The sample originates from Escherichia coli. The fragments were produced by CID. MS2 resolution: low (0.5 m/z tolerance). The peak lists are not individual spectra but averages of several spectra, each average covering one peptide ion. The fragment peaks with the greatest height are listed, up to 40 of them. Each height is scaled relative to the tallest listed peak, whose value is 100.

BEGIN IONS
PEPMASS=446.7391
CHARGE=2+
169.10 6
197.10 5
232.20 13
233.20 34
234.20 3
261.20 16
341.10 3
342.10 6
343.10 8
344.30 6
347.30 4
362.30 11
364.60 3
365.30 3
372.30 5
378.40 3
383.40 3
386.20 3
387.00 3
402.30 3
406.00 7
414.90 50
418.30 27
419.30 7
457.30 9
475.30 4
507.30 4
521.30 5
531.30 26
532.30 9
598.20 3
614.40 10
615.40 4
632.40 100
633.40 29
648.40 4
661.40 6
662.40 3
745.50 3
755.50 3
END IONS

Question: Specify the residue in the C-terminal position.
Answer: Arginine, written R.

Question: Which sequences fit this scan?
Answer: M[Oxidation]ITLWGR
P(correct): 99%
Lower-ranked matches: none found

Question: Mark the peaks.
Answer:
232.20 y(2)
233.20 a(2)
261.20 b(2)
362.30 b(3)
418.30 y(3)
419.30 y(3)+i
457.30 b(4)-18
475.30 b(4)
531.30 y(4)
532.30 y(4)+i
614.40 y(5)-18
632.40 y(5)
633.40 y(5)+i
661.40 b(5)
662.40 b(5)+i
745.50 y(6)

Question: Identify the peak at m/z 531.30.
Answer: m/z 531.30: y(4), the last 4 residues (LWGR), charge 1+.

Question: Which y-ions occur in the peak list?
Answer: y2, y3, y4, y5 and y6.